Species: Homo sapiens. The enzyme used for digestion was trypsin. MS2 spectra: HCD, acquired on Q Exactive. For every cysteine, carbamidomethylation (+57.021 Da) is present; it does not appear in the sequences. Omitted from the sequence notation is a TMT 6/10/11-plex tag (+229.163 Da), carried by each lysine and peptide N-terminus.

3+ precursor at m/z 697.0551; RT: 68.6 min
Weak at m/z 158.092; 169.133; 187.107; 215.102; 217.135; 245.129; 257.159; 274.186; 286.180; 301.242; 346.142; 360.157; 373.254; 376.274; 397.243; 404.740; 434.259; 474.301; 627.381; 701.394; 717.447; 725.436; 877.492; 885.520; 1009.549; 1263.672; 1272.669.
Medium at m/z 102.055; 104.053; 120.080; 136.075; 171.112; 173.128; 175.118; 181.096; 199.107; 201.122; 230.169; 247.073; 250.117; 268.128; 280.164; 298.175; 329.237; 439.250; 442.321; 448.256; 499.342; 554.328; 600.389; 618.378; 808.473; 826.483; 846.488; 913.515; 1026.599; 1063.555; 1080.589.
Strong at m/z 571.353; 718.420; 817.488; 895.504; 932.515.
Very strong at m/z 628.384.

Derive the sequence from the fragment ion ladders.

The 3+ precursor ion, m/z 697.0551, has neutral mass 2088.143 Da.

Reading the y ions from the C-terminus, with water plus a proton (19.018) as the start:
y1 175.118: +156.100 = R
y2 274.186: +99.068 = V
y3 373.254: +99.068 = V
y4 474.301: +101.047 = T
y5 571.353: +97.052 = P
y6 718.420: +147.067 = F
y7 817.488: +99.068 = V
y8 932.515: +115.027 = D
y9 1063.555: +131.040 = M
y11 1263.672: +200.117 = a gap (could be L/I + S, or T + V, in either order)
From the end of the y ladder to the whole peptide (MH+): 825.48 = a stretch of undetermined residues

b series, N-terminal residue first, counted from a proton (1.007):
b1 329.237: +328.230 = V with the terminal +229.16
b2 442.321: +113.084 = L/I
b3 499.342: +57.021 = G
b4 628.384: +129.042 = E
b5 725.436: +97.052 = P
b6 826.483: +101.047 = T
b7 913.515: +87.032 = S
b8 1026.599: +113.084 = L/I
b10 1272.669: +246.070 = a gap (could be D + M, in either order)

We match the spectrum to VIGEPTSLMDVFPTVVR, calculated mass 2088.149 Da. Telling L from I takes more than these masses.

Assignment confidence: 99%
Assignments: 175.118 (y1), 274.186 (y2), 373.254 (y3), 474.301 (y4), 571.353 (y5), 286.180 (y5^2), 718.420 (y6), 817.488 (y7), 932.515 (y8), 1063.555 (y9), 1263.672 (y11), 329.237 (b1), 442.321 (b2), 499.342 (b3), 628.384 (b4), 725.436 (b5), 826.483 (b6), 913.515 (b7), 1026.599 (b8), 1272.669 (b10), 158.092 (y1-NH3), 257.159 (y2-NH3), 554.328 (y5-NH3), 701.394 (y6-NH3), 808.473 (b6-H2O), 895.504 (b7-H2O), 301.242 (a1), 600.389 (a4), 885.520 (a7), 171.112 (int IG), 173.128 (int SL-CO), 181.096 (int PT-H2O), 187.107 (int DV-CO), 199.107 (int PT), 201.122 (int SL), 215.102 (int DV), 217.135 (int LM-CO), 245.129 (int LM), 247.073 (int MD), 280.164 (int PTV-H2O), 298.175 (int PTV), 346.142 (int MDV), 360.157 (int LMD), 397.243 (int PTVV), 102.055 (imm. E), 104.053 (imm. M), 120.080 (imm. F), 230.169 (tag ion)